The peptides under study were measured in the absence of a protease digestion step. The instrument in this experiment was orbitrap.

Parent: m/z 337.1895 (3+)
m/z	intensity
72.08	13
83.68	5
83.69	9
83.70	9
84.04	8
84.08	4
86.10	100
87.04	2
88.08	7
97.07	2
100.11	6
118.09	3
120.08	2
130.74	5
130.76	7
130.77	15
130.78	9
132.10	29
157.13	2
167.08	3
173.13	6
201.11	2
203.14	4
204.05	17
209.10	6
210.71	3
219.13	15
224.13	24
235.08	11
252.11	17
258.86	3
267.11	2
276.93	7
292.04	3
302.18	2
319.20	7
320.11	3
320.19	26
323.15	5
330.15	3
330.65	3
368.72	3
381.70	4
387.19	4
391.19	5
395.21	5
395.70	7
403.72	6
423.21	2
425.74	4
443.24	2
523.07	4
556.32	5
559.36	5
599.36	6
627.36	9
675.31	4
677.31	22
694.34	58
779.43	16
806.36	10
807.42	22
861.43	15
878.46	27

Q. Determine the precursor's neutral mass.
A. 1008.547 Da, where the mass equals 3 times (m/z − 1.00728).

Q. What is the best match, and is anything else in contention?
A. NHAQSRIAL
Confidence in the match: 0.99
Other candidates: nothing close

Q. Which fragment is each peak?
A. 84.04 (imm(Q-NH3)), 86.10 (imm(L/I)), 132.10 (y1), 203.14 (y2), 209.10 (int(HA)), 235.08 (b2-NH3), 252.11 (b2), 323.15 (b3), 395.21 (b7-H2O(2+)), 395.70 (b7-NH3(2+)), 443.24 (int(AQSR)), 559.36 (y5), 677.31 (b6-NH3), 694.34 (b6), 779.43 (a7), 807.42 (b7), 861.43 (b8-NH3), 878.46 (b8)

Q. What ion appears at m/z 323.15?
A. m/z 323.15 corresponds to b3, i.e. the first 3 residues (NHA), charge 1+.

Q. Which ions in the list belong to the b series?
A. b2, b3, b6, b7 and b8.

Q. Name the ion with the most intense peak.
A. m/z: 86.10 | Ion: imm(L/I) | Description: the immonium ion of leucine or isoleucine